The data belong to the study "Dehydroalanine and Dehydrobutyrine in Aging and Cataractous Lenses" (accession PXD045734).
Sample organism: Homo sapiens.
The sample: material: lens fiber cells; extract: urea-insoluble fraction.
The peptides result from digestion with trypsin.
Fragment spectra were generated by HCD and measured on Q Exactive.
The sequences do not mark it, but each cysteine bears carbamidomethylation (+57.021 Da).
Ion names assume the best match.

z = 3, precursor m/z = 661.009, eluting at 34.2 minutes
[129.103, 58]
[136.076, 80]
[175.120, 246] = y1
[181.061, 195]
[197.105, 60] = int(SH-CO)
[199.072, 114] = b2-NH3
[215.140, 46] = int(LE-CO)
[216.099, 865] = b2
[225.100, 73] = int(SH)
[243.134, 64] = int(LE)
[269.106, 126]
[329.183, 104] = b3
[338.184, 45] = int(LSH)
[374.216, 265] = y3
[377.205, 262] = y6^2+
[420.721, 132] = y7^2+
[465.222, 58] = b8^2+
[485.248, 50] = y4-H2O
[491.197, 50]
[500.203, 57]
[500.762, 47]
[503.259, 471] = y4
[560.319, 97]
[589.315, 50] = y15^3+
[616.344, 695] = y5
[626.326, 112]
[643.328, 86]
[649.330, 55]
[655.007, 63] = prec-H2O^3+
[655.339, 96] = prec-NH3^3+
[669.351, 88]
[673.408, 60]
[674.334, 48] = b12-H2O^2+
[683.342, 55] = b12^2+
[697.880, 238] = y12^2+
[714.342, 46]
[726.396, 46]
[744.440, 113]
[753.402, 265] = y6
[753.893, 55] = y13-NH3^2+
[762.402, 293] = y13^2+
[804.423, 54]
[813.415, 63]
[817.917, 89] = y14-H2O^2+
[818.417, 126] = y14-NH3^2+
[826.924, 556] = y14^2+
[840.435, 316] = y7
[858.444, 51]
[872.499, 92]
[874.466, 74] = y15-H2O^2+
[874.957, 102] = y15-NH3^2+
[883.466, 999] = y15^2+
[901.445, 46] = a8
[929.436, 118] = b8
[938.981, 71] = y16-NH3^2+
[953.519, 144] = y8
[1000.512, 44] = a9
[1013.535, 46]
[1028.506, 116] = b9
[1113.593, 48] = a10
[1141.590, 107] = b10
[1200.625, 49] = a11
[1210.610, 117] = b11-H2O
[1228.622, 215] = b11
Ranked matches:
1) SQLEEGREVLSHLQ[Deamidated]AQR - 95%
Modifications: deamidation on Q14; Molecular formula: C82H137N27O30; Calculated monoisotopic mass: 1980.0025 Da; Matched intensity: 83%; Protein match: Filensin (BFSP1, Q12934); Residues: 223-239; Protein's organism: Homo sapiens; Neutral mass: 1980.005 Da; Order not fixed by the main ion series: S1-Q2, G6-E8, A15-Q16